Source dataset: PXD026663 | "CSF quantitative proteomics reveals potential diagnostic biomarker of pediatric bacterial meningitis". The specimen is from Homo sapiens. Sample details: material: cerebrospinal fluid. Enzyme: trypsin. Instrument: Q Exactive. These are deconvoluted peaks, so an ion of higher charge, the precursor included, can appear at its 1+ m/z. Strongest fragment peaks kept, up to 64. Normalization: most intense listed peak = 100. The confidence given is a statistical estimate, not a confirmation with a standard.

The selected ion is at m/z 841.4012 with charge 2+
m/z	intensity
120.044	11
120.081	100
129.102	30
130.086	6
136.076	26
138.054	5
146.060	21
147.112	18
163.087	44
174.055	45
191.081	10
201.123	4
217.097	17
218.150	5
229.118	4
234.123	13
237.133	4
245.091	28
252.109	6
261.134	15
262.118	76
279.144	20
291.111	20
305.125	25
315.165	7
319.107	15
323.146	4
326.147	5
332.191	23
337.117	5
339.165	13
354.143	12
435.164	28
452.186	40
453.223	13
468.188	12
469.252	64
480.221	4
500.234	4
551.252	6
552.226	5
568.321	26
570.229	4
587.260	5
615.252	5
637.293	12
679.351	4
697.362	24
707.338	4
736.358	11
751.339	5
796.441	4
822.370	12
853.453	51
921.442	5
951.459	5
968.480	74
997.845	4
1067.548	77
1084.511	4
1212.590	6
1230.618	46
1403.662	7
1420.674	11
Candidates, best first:
#1 FNW[Trp->Kynurenin]YVDGVEVHNAK (prob. 0.90)
Mass error: -1.1 ppm | Matched intensity: 69% | Bond coverage: 11 of 13 | Precursor neutral mass: 1680.788 Da | Residues the ladder does not order: F1-N2, G7-V8
Assigned peaks:
120.081	imm. F
129.102	y1-H2O
130.086	y1-NH3
136.076	imm. Y
147.112	y1
201.123	y2-NH3
218.150	y2
229.118	internal VE
234.123	a2
237.133	internal VH
245.091	b2-NH3
252.109	internal HN
262.118	b2
305.125	internal NW[Trp->Kynurenin]
315.165	y3-NH3
323.146	internal HNA
326.147	internal W[Trp->Kynurenin]Y-CO
332.191	y3
354.143	internal W[Trp->Kynurenin]Y
435.164	b3-NH3
468.188	internal NW[Trp->Kynurenin]Y
469.252	y4
480.221	internal EVHN
568.321	y5
587.260	a4
615.252	b4
679.351	y6-H2O
697.362	y6
853.453	y8
951.459	y9-NH3
968.480	y9
1067.548	y10
1212.590	y11-H2O
1230.618	y11
1403.662	y12-NH3
1420.674	y12